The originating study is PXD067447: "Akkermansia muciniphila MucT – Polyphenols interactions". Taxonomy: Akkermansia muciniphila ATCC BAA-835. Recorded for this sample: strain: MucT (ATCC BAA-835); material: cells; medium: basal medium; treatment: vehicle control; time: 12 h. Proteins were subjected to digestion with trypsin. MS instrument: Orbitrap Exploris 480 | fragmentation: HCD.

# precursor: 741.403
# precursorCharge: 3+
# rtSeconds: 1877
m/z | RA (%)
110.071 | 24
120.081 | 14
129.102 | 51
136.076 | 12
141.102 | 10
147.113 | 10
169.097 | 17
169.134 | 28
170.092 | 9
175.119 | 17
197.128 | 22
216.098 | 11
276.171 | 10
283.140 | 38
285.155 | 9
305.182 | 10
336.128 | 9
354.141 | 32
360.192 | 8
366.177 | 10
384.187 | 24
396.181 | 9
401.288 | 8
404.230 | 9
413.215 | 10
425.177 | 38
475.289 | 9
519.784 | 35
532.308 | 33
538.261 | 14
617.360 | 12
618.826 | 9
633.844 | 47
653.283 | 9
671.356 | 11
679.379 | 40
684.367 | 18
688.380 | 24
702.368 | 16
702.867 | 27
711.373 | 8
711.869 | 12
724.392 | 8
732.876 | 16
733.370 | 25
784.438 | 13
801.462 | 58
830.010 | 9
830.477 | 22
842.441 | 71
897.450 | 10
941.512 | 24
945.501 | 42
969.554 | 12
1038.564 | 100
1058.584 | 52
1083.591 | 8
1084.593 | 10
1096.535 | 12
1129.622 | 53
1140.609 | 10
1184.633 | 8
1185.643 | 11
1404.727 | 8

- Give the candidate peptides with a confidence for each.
  FKQQGVIPANTPVYFGGLSAK (prob. 0.99)

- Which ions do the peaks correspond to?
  {"y_10": 1038.564, "y_8": 842.441, "b_7": 801.462, "y_1-H2O": 129.102, "y_7": 679.379, "internal PAN": 283.140, "y_10++": 519.784, "y_6": 532.308, "internal PV-CO": 169.134, "y_14-NH3++": 702.867, "b_6": 688.380, "internal PANT": 384.187, "y_9": 941.512, "internal PV": 197.128, "internal PA": 169.097, "y_14-H2O++": 702.368, "Imm-F": 120.081, "b_7-NH3": 784.438, "b_9": 969.554, "y_14++ 13C": 711.869, "Imm-Y": 136.076, "internal NT": 216.098, "b_6-NH3": 671.356, "b_11 13C": 1185.643, "internal PA-CO": 141.102, "y_1": 147.113, "y_8-NH3++": 413.215, "b_10 13C": 1084.593, "b_2": 276.171, "y_3": 305.182, "y_5": 475.289, "internal QGV": 285.155, "b_3": 404.230, "b_11": 1184.633, "b_10": 1083.591, "y_14++": 711.373, "internal PVY": 360.192, "y_14-NH3": 1404.727}

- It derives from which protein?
  Beta-lactamase domain protein (Amuc_1883, B2UN86), residues 258 to 278.

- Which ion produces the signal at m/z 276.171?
  m/z 276.171 is identified as b_2, representing the first 2 residues (FK), charge 1+.

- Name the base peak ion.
  m/z 1038.564 is y_10: the last 10 residues (PVYFGGLSAK), charge 1+.